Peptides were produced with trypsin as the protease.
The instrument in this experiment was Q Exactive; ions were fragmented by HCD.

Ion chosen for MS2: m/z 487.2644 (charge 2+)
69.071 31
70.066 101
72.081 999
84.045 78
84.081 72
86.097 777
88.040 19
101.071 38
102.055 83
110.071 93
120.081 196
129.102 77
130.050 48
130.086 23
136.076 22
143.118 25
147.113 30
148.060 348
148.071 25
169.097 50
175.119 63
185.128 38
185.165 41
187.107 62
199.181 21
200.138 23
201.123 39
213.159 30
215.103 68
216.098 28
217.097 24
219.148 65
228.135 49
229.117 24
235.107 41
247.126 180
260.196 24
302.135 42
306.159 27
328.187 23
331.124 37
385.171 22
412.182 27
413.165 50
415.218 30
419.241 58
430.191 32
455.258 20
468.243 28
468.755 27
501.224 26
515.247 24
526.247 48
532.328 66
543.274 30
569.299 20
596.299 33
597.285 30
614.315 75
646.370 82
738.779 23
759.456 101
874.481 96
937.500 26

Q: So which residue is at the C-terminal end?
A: E (glutamate).

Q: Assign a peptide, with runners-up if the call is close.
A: QSDVLAIVE (confidence 99%)

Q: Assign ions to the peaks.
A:
72.081  immonium V
84.045  immonium E-H2O
86.097  immonium L/I
88.040  immonium D
101.071  a1+
102.055  immonium E
130.050  y1-H2O+
148.060  y1+
185.128  int(LA)
185.165  int(VL-CO)
213.159  int(VL)
216.098  b2+
229.117  y2-H2O+
247.126  y2+
302.135  int(SDV)
331.124  b3+
412.182  b4-H2O+
413.165  b4-NH3+
415.218  int(SDVL)
430.191  b4+
526.247  b5-NH3+
543.274  b5+
596.299  b6-H2O+
597.285  b6-NH3+
614.315  b6+
Probably co-isolated: VDLNILMR/2 at m/z 487.28, with y1+ 175.119, b2+ 215.103, y2+ 306.159, b3+ 328.187, y3+ 419.241, y4+ 532.328, y5+ 646.370, y6+ 759.456, y7+ 874.481